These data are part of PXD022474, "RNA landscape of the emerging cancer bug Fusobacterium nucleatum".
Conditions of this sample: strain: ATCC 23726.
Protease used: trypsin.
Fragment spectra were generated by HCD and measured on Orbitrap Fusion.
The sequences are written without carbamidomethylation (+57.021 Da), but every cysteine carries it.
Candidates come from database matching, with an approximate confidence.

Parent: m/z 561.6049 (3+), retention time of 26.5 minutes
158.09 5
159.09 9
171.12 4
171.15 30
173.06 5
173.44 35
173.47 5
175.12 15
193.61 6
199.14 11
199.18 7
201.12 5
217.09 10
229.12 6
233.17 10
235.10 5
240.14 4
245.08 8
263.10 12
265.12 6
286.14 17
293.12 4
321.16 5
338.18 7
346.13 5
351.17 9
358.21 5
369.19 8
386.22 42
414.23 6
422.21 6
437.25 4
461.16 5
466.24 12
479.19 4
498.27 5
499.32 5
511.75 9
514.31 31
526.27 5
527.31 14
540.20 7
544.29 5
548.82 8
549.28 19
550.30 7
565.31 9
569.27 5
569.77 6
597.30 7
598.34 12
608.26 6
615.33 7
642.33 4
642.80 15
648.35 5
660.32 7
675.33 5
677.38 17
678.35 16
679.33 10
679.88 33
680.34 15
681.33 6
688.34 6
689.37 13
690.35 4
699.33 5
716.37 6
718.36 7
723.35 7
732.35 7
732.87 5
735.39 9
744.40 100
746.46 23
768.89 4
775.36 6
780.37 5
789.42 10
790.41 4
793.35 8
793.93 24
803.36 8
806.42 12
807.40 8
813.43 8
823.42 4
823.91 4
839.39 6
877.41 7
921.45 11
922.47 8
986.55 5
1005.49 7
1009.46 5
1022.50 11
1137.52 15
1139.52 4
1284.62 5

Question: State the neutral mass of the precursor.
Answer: Result 1681.793 Da; calc: (m/z − 1.00728) × 3.

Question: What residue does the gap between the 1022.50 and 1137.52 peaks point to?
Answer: Taking the difference yields 115.02, in agreement with aspartate (D), residue mass 115.03.

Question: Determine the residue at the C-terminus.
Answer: Lysine, i.e. K.

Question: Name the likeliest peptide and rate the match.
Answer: GDIIFDTDEYPNRK, probability 99%

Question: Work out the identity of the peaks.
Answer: 173.06 (b2+) | 286.14 (b3+) | 511.75 (y8++) | 514.31 (y4+) | 569.27 (y9++) | 642.80 (y10++) | 677.38 (y5+) | 690.35 (y11-H2O++) | 699.33 (y11++) | 806.42 (y6+) | 877.41 (b8+) | 921.45 (y7+) | 1005.49 (y8-NH3+) | 1022.50 (y8+) | 1137.52 (y9+) | 1284.62 (y10+)

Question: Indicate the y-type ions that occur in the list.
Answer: y4, y5, y6, y7, y8, y9, y10 and y11.

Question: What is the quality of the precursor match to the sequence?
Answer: The error is -1.1 ppm, given a calculated m/z of 561.6055.

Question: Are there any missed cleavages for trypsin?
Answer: The enzyme failed to cut after R13, giving a count of 1.